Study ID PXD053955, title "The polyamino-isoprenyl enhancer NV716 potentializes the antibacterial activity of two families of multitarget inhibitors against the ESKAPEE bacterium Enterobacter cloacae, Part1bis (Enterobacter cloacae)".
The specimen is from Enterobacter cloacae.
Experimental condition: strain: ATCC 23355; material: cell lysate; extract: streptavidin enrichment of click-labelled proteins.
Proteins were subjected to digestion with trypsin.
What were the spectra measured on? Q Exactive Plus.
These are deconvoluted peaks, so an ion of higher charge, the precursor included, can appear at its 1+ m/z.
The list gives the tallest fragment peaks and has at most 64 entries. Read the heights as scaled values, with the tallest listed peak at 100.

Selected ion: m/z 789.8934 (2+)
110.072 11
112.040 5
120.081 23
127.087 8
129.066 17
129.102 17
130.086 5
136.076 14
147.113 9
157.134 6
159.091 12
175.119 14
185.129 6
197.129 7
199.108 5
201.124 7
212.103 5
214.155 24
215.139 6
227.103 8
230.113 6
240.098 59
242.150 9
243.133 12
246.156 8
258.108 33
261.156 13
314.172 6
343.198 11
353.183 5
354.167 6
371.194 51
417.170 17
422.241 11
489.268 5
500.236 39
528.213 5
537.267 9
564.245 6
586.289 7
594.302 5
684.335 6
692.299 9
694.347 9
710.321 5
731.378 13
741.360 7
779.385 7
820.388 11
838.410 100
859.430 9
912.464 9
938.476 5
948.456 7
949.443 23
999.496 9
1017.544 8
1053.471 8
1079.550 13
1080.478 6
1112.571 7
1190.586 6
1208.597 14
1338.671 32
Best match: (ac)-SQIELQPGFDFQK
Match confidence: confident
Chemical formula: C72H107N17O23
Error: -0.2 ppm
Matched intensity: 62%
Backbone bonds with an ion: 9 of 12
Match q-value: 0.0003
Measured neutral mass: 1577.772 Da
Order not fixed by the main ion series: S1-Q2, L5-Q6, F11-Q12
Peak identities: {"immonium F": 120.08, "y1-H2O": 129.10, "y1-NH3": 130.09, "y1": 147.11, "int(QI-CO)": 214.16, "int(IE-CO)": 215.14, "a2": 230.11, "b2-H2O": 240.10, "int(QI)": 242.15, "int(IE)": 243.13, "b2": 258.11, "a3": 343.20, "b3-H2O": 353.18, "b3-NH3": 354.17, "b3": 371.19, "y3": 422.24, "b4": 500.24, "y4": 537.27, "int(PGFDF)": 564.25, "y5": 684.34, "int(PGFDFQ)": 692.30, "y6": 741.36, "y7": 838.41, "y8-H2O": 948.46, "y8-NH3": 949.44, "y9": 1079.55, "y10-H2O": 1190.59, "y10": 1208.60}